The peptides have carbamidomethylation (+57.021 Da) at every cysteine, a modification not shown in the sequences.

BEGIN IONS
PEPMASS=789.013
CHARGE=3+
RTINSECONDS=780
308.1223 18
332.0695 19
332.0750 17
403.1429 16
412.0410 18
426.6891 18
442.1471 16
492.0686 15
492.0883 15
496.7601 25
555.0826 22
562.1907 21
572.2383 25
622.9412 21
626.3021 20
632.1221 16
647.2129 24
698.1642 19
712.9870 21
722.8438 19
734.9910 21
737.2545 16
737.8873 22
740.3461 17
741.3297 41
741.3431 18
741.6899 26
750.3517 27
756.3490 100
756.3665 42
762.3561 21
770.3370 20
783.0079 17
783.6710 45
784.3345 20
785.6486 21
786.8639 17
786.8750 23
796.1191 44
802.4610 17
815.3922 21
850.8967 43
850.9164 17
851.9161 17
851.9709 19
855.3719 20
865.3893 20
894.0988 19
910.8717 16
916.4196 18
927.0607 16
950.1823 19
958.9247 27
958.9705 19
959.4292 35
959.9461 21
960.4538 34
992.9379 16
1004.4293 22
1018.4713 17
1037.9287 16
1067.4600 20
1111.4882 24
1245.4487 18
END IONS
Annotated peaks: 496.7601 y8++; 722.8438 y12++; 786.8750 y14++; 815.3922 y15++; 850.8967 y16++; 958.9247 y18++; 1067.4600 y20++; 762.3561 y6-NH3; 737.8873 y14-H3PO4++; 1018.4713 y20-H3PO4++; 647.2129 b7-H2O; 756.3490 precursor-H3PO4+++; 783.0079 precursor-H2O+++; 959.4292 y18++ M+1
Sequence: GSSGCSEAGGAGHEEGRAS(ph)PLRR, probability 0.90
Modified residues: phosphorylation on S19
Formula: C88H146N35O38PS
Calculated mass: 2364.0026 Da
Intensity explained: 28%
Cleavages seen: 7 of 22
Protein's organism: Homo sapiens

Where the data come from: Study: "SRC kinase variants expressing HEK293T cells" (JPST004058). The sample derives from Homo sapiens. Conditions of this sample: strain: HEK293T; material: cell lysate; extract: TiO2 phosphopeptide enrichment. The proteins had been digested by trypsin.